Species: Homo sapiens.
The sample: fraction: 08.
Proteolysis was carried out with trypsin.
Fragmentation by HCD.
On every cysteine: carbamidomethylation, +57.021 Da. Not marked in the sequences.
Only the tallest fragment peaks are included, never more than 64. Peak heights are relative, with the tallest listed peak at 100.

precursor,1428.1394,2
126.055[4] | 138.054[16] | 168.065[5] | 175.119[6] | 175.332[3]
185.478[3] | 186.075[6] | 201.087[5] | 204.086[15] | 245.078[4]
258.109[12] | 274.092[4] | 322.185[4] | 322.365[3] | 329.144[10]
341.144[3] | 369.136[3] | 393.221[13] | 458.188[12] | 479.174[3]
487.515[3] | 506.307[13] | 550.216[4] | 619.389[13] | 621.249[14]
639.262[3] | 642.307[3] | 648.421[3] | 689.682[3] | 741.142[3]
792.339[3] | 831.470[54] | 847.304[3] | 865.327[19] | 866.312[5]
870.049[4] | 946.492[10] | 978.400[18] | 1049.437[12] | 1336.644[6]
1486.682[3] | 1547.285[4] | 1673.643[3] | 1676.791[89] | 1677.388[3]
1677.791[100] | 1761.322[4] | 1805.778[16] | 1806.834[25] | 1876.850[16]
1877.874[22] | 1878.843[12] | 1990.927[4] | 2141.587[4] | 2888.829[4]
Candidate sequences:
1) DAAAEYDELAEPQDFQDDPDIIAFR with an M+1 precursor (85%)
Mods: none | Calculated monoisotopic mass: 2853.2617 Da | Protein match: Dynactin subunit 4 (DCTN4, Q9UJW0) | Position in protein: 371-395 | Organism: Homo sapiens | Observed mass: 2854.264 Da (M+1 peak)
Explained peaks:
175.119 → y1
201.087 → AE internal
245.078 → DE internal
258.109 → b3
322.185 → y2
329.144 → b4
341.144 → PQD internal
393.221 → y3
458.188 → b5
479.174 → AEYD internal
506.307 → y4
619.389 → y5
621.249 → b6
831.470 → y7
847.304 → b8-H2O
865.327 → b8
946.492 → y8
978.400 → b9
1049.437 → b10
1336.644 → y11
1676.791 → y14
1677.791 → y14 iso1
1876.850 → y16